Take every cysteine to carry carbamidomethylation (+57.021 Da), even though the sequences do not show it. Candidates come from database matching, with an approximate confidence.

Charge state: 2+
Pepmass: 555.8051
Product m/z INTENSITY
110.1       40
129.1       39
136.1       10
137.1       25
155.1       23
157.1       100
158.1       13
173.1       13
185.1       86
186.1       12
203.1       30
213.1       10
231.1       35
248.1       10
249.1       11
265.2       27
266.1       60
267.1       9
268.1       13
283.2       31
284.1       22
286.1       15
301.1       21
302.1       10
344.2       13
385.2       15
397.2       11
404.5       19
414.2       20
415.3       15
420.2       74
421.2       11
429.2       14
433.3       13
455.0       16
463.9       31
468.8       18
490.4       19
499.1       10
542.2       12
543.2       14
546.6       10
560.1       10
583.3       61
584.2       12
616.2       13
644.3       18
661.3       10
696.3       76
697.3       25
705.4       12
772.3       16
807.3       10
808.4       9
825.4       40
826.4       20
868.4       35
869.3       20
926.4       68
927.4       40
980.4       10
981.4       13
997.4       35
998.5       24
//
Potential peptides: {"LATELYHQK(+8.01)": "99%"}
Modifications: a heavy SILAC label on K9
Calculated monoisotopic mass: 1109.5961 Da
Explained intensity: 61%
Organism: Homo sapiens
Precursor neutral mass: 1109.596 Da
Peak labels: 155.1 [y1], 283.2 [y2], 420.2 [y3], 583.3 [y4], 696.3 [y5], 825.4 [y6], 926.4 [y7], 463.9 [y7++], 997.4 [y8], 185.1 [b2], 286.1 [b3], 137.1 [y1-H2O], 265.2 [y2-H2O], 266.1 [y2-NH3], 980.4 [y8-NH3], 268.1 [b3-H2O], 397.2 [b4-H2O], 157.1 [a2], 110.1 [imm H], 136.1 [imm Y], 421.2 [y3 M+1], 584.2 [y4 M+1], 697.3 [y5 M+1], 826.4 [y6 M+1], 927.4 [y7 M+1], 998.5 [y8 M+1]

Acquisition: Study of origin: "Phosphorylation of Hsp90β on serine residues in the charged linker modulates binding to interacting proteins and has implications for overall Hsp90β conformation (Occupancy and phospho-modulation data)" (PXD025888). Organism(s): Homo sapiens. Data were collected on Orbitrap Fusion. MS2 resolution: low (0.5 m/z tolerance).